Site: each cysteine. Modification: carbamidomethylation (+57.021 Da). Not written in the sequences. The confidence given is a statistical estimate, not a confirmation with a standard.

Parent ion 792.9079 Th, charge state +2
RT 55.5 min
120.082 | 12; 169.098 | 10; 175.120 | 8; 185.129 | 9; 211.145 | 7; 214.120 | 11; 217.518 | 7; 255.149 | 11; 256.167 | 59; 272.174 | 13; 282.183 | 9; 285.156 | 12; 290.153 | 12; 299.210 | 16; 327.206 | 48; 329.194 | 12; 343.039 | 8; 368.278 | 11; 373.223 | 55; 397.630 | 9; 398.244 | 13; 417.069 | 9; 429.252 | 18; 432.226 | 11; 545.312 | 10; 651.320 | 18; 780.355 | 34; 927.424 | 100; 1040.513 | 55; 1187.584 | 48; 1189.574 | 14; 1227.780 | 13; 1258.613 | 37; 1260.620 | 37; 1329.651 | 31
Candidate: AALAAFLFEYDTPR (prob. 0.99)
Modifications: none
Calculated mass: 1583.7984 Da
Precursor mass error: +1.8 ppm
Intensity explained: 75%
Protein: P2X purinoceptor 4 (P2RX4, Q99571)
Residues: 6-19
Species: Homo sapiens
Measured neutral mass: 1583.801 Da
Order not shown by the fragments: A1-L3, Y10-D11
Marked peaks: 120.082 -> immonium F, 175.120 -> y1, 185.129 -> internal AL, 255.149 -> y2-NH3, 256.167 -> b3, 272.174 -> y2, 290.153 -> internal AAF, 299.210 -> a4, 327.206 -> b4, 373.223 -> y3, 398.244 -> b5, 545.312 -> b6, 651.320 -> y5, 780.355 -> y6, 927.424 -> y7, 1040.513 -> y8, 1187.584 -> y9, 1258.613 -> y10, 1329.651 -> y11

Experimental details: Organism(s): Homo sapiens. Fragmentation was carried out by HCD.